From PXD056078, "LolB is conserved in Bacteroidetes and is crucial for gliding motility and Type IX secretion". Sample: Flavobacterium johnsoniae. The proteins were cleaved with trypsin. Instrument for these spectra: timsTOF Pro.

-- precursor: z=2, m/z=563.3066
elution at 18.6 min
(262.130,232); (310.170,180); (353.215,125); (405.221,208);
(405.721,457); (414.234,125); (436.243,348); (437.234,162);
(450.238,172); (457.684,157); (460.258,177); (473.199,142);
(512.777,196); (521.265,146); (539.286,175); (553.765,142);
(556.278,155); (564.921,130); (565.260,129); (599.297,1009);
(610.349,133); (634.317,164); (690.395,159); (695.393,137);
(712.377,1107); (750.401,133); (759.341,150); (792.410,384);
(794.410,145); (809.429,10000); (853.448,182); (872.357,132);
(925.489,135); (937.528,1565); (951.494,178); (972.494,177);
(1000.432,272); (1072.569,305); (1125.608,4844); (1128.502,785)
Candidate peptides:
* TSKPIYFNR (confidence 99%)
Elemental formula: C52H80N14O14
Share of listed intensity explained: 76%
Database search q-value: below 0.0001
Protein match: PrcB C-terminal (SAMN05444388_10351, A0A1M5KFK6)
Location: 149-157
Fragment annotation: y6^2 405.221, b4 414.234, y8^2 512.777, y4 599.297, y5 712.377, y6-NH3 792.410, y6 809.429, y7 937.528, b8 951.494, precursor 1125.608